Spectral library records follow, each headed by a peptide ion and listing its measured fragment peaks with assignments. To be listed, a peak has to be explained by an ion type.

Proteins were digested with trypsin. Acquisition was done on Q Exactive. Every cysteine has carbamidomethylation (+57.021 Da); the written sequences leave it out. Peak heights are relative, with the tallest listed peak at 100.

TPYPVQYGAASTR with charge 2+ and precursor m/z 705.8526
* 1212.598   24.65 "y11"
* 1049.531   100.00 "y10"
* 952.486   17.22 "y9"
* 853.412   34.74 "y8"
* 725.354   31.57 "y7"
* 606.800   4.68 "y11++"
* 562.289   24.63 "y6"
* 525.272   20.62 "y10++"
* 505.269   3.72 "y5"
* 488.248   7.63 "y5-NH3"
* 459.223   2.91 "b4"
* 434.234   3.07 "y4"
* 362.170   20.36 "b3"
* 344.160   10.63 "b3-H2O"
* 325.184   13.13 "internal-PVQ"
* 292.128   2.80 "internal-QY"
* 261.122   14.50 "internal-PY"
* 259.139   2.14 "y2-NH3"
* 233.127   16.24 "internal-PY-CO"
* 228.134   2.45 "internal-VQ"
* 199.107   31.84 "b2"
* 197.127   8.32 "internal-PV"
* 175.118   7.93 "y1"
* 171.112   33.69 "a2"
* 169.133   17.93 "internal-PV-CO"
* 158.092   1.69 "y1-NH3"
Confidence: high

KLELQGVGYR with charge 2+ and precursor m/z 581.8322
* 1034.559   74.71 "y9"
* 921.476   100.00 "y8"
* 903.460   8.59 "y8-H2O"
* 792.436   58.15 "y7"
* 679.349   38.87 "y6"
* 662.322   9.40 "y6-NH3"
* 573.317   2.89 "precursor-NH3++"
* 551.291   42.82 "y5"
* 494.269   5.89 "y4"
* 395.204   11.51 "y3"
* 378.176   6.46 "y3-NH3"
* 371.227   11.90 "b3"
* 354.204   5.13 "b3-NH3"
* 353.217   16.76 "b3-H2O"
* 243.132   9.53 "internal-LE"
* 242.184   10.21 "b2"
* 225.159   9.27 "b2-NH3"
* 224.175   11.10 "b2-H2O"
* 215.138   12.24 "internal-LE-CO"
* 214.190   4.90 "a2"
* 175.118   29.47 "y1"
* 158.092   7.91 "y1-NH3"
Confidence: high

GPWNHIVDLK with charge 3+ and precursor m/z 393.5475
* 838.470   3.59 "y7"
* 724.429   6.60 "y6"
* 592.256   7.00 "b5"
* 587.371   10.22 "y5"
* 575.231   4.29 "b5-NH3"
* 564.262   2.90 "a5"
* 551.268   4.97 "internal-WNHI"
* 535.237   15.44 "internal-PWNH"
* 504.268   4.13 "y8-NH3++"
* 474.289   18.81 "y4"
* 465.242   15.52 "internal-HIVD"
* 438.185   19.19 "internal-WNH"
* 398.179   6.59 "internal-PWN"
* 375.219   12.59 "y3"
* 365.191   10.61 "internal-NHI"
* 357.210   3.18 "y3-H2O"
* 328.184   7.81 "internal-IVD"
* 260.195   100.00 "y2"
* 242.184   10.99 "y2-H2O"
* 159.090   30.20 "immonium W"
* 155.080   17.80 "b2"
Confidence: high